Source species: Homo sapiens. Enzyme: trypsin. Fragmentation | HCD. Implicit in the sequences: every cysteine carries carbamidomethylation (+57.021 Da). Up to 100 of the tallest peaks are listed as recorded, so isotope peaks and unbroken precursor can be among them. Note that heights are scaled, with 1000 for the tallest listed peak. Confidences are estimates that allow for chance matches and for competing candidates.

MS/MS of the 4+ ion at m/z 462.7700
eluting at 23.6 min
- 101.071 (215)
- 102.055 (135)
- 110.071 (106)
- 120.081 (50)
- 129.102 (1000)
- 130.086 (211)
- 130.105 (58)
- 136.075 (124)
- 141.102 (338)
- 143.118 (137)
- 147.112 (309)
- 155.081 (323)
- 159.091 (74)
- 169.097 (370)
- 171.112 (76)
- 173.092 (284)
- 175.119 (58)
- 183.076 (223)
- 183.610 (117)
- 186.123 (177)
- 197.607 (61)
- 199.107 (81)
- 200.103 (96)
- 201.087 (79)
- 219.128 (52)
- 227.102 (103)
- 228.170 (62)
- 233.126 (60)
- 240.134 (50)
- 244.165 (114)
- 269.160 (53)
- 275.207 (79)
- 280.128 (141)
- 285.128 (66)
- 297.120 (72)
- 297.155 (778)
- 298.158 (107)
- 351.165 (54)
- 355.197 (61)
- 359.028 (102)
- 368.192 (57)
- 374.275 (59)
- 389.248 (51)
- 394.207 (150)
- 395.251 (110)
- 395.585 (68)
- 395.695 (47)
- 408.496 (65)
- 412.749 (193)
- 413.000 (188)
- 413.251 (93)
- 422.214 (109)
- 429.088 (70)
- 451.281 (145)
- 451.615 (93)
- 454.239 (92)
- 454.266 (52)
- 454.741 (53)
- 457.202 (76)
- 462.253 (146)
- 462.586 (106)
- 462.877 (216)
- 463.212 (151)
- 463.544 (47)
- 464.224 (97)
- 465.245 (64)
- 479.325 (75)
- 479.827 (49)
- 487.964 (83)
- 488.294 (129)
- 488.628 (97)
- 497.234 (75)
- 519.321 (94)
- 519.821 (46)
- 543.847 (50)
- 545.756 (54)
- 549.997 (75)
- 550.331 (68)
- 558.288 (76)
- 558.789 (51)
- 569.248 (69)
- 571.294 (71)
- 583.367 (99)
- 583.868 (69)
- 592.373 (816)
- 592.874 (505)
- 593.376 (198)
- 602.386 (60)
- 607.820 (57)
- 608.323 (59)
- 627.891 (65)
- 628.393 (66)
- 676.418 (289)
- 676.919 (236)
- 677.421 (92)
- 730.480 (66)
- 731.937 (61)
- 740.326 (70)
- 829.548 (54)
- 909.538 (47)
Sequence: EAPAQPAPEKVKVEVKK
Est. probability: 0.99
Modified residues: none | Bonds covered: 12 of 16 | From protein: Splicing factor 3A subunit 2 (SF3A2, Q15428) | Protein's organism: Homo sapiens | Observed mass: 1847.051 Da
Assignments:
| m/z | ion |
|---|---|
| 101.071 | Imm-Q |
| 102.055 | a1 |
| 129.102 | y1-H2O |
| 130.086 | y1-NH3 |
| 130.105 | y1-H2O isotope |
| 147.112 | y1 |
| 173.092 | a2 |
| 183.076 | b2-H2O |
| 201.087 | b2 |
| 240.134 | internal APA |
| 244.165 | y6³⁺ |
| 275.207 | y2 |
| 280.128 | b3-H2O |
| 297.155 | internal PAQ |
| 298.158 | internal PAQ isotope |
| 351.165 | b4-H2O |
| 355.197 | internal PEK |
| 368.192 | internal APAQ |
| 374.275 | y3 |
| 394.207 | internal PAQP |
| 395.251 | y10³⁺ |
| 395.585 | y10³⁺ isotope |
| 412.749 | y15⁴⁺ |
| 413.000 | y15⁴⁺ isotope |
| 413.251 | y15⁴⁺ 2nd isotope |
| 451.281 | y12³⁺ |
| 451.615 | y12³⁺ isotope |
| 454.266 | internal PEKV |
| 465.245 | internal PAQPA |
| 479.325 | y8²⁺ |
| 479.827 | y8²⁺ isotope |
| 497.234 | b5 |
| 543.847 | y9²⁺ |
| 549.997 | y15³⁺ |
| 550.331 | y15³⁺ isotope |
| 583.367 | y10-H2O²⁺ |
| 583.868 | y10-H2O²⁺ isotope |
| 592.373 | y10²⁺ |
| 592.874 | y10²⁺ isotope |
| 593.376 | y10²⁺ 2nd isotope |
| 602.386 | y5 |
| 627.891 | y11²⁺ |
| 628.393 | y11²⁺ isotope |
| 676.418 | y12²⁺ |
| 676.919 | y12²⁺ isotope |
| 677.421 | y12²⁺ 2nd isotope |
| 730.480 | y6 |
| 731.937 | y13-NH3²⁺ |
| 829.548 | y7 |